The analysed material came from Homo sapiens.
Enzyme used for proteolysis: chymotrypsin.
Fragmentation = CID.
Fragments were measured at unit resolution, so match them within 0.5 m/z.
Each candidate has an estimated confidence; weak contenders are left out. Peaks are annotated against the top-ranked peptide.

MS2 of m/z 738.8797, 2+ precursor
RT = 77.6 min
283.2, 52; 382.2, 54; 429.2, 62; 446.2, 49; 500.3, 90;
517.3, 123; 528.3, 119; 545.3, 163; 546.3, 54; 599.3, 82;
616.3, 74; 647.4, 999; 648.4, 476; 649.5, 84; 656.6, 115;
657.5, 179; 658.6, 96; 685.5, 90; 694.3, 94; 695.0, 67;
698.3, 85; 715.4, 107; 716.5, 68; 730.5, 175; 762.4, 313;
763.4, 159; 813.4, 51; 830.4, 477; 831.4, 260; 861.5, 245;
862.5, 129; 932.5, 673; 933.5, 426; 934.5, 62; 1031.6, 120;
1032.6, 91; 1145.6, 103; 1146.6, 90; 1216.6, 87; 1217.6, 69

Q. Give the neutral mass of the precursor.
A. 1475.745 Da, where the mass equals 2 times (m/z − 1.00728).

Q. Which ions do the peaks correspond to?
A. 647.4 y5 | 762.4 y6 | 861.5 y7 | 932.5 y8 | 1031.6 y9 | 1145.6 y10 | 1216.6 y11 | 657.5 y12^2 | 446.2 b4 | 545.3 b5 | 616.3 b6 | 715.4 b7 | 830.4 b8 | 656.6 b12^2 | 429.2 b4-17 | 528.3 b5-17 | 599.3 b6-17 | 698.3 b7-17 | 813.4 b8-17 | 517.3 a5 | 546.3 b5+i | 648.4 y5+i | 763.4 y6+i | 831.4 b8+i | 862.5 y7+i | 933.5 y8+i | 1032.6 y9+i | 1146.6 y10+i | 1217.6 y11+i

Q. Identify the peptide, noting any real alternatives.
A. YPANVAVDPVERF
Probability: 99%
Other possibilities: none in contention

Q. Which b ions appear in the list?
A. b4, b5, b6, b7, b8 and b12.

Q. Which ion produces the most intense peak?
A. At m/z 647.4 the ion is y5, which denotes the last 5 residues (PVERF), charge 1+.

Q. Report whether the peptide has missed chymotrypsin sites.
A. No missed cleavages.

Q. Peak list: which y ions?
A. y5, y6, y7, y8, y9, y10, y11 and y12.